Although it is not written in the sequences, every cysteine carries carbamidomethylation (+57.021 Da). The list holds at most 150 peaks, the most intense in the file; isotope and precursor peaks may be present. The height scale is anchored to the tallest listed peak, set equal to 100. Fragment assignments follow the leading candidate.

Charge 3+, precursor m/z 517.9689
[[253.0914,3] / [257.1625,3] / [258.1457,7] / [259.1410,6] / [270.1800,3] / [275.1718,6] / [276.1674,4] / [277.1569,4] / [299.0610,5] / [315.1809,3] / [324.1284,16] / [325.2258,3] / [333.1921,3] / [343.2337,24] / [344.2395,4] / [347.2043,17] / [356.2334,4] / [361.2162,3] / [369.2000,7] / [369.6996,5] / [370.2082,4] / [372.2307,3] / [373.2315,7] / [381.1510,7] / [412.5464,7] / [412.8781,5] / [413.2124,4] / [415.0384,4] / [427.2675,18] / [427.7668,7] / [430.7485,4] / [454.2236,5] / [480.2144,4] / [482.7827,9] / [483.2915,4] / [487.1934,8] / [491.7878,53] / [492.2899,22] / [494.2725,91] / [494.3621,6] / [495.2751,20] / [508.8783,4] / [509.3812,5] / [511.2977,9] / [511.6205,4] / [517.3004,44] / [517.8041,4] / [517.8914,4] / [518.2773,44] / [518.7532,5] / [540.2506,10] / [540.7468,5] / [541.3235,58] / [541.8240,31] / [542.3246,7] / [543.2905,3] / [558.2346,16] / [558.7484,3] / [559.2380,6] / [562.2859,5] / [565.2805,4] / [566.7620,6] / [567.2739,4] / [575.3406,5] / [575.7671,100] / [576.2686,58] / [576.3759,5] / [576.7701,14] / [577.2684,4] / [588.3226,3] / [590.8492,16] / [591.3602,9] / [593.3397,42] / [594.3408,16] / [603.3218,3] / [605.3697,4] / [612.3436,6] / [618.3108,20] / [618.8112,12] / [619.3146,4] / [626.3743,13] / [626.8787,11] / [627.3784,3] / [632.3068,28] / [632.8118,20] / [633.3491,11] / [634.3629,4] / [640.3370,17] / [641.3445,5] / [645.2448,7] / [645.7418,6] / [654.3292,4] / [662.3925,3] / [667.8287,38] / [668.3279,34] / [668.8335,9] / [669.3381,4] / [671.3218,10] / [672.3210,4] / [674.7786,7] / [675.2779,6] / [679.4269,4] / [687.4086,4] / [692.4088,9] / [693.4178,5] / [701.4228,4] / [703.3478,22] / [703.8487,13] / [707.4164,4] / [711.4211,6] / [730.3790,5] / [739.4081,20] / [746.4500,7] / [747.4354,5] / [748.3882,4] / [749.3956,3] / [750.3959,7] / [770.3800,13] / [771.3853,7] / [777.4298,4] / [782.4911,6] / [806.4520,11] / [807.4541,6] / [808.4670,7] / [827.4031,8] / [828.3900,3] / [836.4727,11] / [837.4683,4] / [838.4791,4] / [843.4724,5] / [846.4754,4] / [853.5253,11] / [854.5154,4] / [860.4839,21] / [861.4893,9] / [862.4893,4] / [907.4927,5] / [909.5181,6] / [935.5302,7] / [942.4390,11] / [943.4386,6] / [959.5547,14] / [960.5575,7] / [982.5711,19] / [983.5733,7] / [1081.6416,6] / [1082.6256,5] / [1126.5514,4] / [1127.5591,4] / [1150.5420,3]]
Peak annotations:
| m/z | ion |
|---|---|
| 259.14 | y_2-NH3+ |
| 276.17 | y_2+ |
| 347.20 | y_3+ |
| 430.75 | b_7++ |
| 494.27 | y_4+ |
| 495.28 | y_4+ isotope |
| 593.34 | y_5+ |
| 594.34 | y_5+ isotope |
| 692.41 | y_6+ |
| 693.42 | y_6+ isotope |
| 746.45 | b_6+ |
| 806.45 | y_7+ |
| 807.45 | y_7+ isotope |
| 860.48 | b_7+ |
| 861.49 | b_7+ isotope |
| 862.49 | b_7+ 2nd isotope |
| 959.55 | b_8+ |
| 960.56 | b_8+ isotope |
Best candidate: VKEYILNVVFATR (99%)
Formula: C73H118N18O19; Calculated monoisotopic mass: 1550.8821 Da; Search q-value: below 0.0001; Residues the ladder does not order: V1-L6, T12-R13
Likely interfering peptide: AHDYALVHQDIAAVVEASRPVPVK, 5+, precursor 517.88. Ions: b_3+ 324.13, y_3+ 343.23, b_4+ 487.19, b_5+ 558.23, b_7+ 770.38, y_7+ 782.49, y_8+ 853.53, y_9+ 982.57, y_10+ 1081.64

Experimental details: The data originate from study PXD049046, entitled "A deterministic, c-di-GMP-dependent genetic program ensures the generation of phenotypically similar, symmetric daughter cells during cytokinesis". Species: Myxococcus xanthus. Peptides were generated by digestion with trypsin. Instrument: Orbitrap Exploris 480; fragmentation: HCD.